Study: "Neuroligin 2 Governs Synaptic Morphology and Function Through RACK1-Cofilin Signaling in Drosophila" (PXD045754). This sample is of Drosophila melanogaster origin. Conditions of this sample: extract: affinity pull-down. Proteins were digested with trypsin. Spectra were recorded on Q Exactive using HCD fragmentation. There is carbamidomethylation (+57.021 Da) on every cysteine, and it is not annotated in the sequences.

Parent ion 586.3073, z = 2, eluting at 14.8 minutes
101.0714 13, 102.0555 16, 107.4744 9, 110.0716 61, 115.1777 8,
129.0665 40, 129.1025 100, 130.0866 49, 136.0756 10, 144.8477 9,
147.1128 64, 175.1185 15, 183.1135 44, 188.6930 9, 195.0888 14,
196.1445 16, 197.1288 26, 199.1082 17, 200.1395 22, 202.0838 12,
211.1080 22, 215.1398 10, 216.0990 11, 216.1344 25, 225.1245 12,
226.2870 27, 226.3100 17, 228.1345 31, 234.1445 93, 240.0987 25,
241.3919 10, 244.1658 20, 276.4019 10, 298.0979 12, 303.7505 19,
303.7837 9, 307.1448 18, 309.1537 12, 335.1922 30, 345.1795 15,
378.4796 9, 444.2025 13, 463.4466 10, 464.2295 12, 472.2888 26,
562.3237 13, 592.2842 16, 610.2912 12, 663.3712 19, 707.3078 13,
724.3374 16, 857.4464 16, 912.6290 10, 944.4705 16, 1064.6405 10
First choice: LNSGHTNLTSK [0.99]
PTMs: none; Elemental formula: C48H82N16O18; Theoretical neutral mass: 1170.5993 Da; Explained intensity: 59%; Protein: ATP-dependent RNA helicase me31b (me31B, P23128); Residues: 6-16; Organism: Drosophila melanogaster; Residues the ladder does not order: L1-N2, G4-H5
Annotation:
immonium H 110.0716
y1-H2O 129.1025
y1-NH3 130.0866
y1 147.1128
int. GH 195.0888
int. LT-H2O 197.1288
a2 200.1395
int. NS 202.0838
b2-NH3 211.1080
int. LT 215.1398
int. TN 216.0990
y2-H2O 216.1344
b2 228.1345
y2 234.1445
y3 335.1922
y9-NH3^2 464.2295
y5 562.3237
b6-H2O 592.2842
b6 610.2912
y6 663.3712
b7-NH3 707.3078
b7 724.3374
y8 857.4464
y9 944.4705